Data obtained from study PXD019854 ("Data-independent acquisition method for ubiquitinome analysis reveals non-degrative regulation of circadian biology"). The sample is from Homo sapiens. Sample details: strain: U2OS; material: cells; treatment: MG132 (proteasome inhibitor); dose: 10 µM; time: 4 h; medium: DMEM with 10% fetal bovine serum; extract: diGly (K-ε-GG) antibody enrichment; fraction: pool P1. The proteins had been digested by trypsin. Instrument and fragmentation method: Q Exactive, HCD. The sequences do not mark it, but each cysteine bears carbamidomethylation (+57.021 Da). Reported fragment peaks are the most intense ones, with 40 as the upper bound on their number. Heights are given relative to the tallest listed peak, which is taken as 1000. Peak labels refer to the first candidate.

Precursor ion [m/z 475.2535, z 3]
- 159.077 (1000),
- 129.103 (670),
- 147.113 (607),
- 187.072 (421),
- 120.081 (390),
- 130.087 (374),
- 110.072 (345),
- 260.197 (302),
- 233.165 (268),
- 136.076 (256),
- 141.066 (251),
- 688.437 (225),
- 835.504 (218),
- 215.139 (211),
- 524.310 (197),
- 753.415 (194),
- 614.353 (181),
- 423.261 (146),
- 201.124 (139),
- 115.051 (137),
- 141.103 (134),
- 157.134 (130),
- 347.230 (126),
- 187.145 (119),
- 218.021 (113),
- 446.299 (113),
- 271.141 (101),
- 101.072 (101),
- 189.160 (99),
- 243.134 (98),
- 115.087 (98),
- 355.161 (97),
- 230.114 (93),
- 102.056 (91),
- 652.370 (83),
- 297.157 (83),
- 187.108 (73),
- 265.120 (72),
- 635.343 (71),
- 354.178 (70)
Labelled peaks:
101.072 → Q immonium
102.056 → E immonium
129.103 → y1-18
130.087 → y1-17
136.076 → Y immonium
147.113 → y1
159.077 → a2
187.072 → b2
215.139 → internal LE-28
230.114 → internal TQ
243.134 → internal LE
260.197 → y2
265.120 → internal TY
423.261 → y3
524.310 → y4
635.343 → y5-17
652.370 → y5
753.415 → y6
Potential peptides:
1. DALEK(gg)TQTYLK (0.99)
Mods: a diglycine remnant of ubiquitin on K5 | Elemental formula: C62H102N16O22 | Monoisotopic mass: 1422.7355 Da | Bonds covered: 7 of 10 | Protein match: BBSome complex assembly protein BBS10 (BBS10, Q8TAM1) | Location: 478-488 | Protein's organism: Homo sapiens | Neutral mass: 1422.739 Da | Order taken from the database: D1-A2, L3-K5